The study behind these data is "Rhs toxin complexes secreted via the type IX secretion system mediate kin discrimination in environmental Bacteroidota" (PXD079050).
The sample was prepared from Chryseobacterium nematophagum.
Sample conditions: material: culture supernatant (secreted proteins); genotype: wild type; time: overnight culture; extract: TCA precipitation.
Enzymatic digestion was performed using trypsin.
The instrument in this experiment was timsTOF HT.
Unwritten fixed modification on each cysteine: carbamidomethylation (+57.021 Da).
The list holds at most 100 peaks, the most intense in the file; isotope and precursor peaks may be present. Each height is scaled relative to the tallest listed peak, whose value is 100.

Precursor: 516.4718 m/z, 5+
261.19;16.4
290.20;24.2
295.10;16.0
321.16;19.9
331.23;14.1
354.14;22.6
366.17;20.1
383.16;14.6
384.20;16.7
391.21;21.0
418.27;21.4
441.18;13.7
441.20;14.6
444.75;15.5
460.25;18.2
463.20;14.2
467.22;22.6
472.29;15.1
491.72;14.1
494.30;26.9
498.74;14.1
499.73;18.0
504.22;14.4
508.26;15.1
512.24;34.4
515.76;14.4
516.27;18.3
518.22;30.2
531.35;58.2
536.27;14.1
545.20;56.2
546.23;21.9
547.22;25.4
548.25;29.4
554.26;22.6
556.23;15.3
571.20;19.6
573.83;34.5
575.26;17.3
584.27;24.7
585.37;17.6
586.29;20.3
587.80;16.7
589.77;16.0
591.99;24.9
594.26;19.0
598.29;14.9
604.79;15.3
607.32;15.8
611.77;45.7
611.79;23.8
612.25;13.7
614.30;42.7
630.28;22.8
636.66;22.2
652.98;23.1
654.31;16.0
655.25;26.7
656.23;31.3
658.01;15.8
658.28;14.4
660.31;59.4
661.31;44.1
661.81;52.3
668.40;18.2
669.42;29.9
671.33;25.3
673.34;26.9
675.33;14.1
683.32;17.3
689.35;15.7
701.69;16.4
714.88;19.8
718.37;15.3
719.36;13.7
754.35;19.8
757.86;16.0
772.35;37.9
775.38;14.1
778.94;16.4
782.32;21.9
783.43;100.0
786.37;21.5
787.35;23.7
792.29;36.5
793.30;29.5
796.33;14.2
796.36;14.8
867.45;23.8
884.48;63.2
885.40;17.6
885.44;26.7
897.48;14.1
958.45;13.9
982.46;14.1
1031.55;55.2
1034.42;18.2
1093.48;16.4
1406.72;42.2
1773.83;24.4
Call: VIQHEYDHIEGILFTDHLSALK - highly likely, 90%
Calculated mass: 2577.3227 Da; Precursor error: -0.0 ppm; Intensity explained: 19%; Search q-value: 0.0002; Protein match: Peptide deformylase (def, A0A3M7LC50); Protein positions: 143-164; Organism: Chryseobacterium nematophagum; Neutral mass: 2577.323 Da; Residues the ladder does not order: V1-E5, Y6-D7, I9-G11, A20-K22
Identified fragments: 783.43 y7, 884.48 y8, 531.35 y5, 1031.55 y9, 867.45 y8-17, 418.27 y4, 668.40 y6, 885.40 b7, 683.32 b17^3+, 778.94 y14^2+, 607.32 b5, 658.01 y17^3+, 441.20 b11^3+, 331.23 y3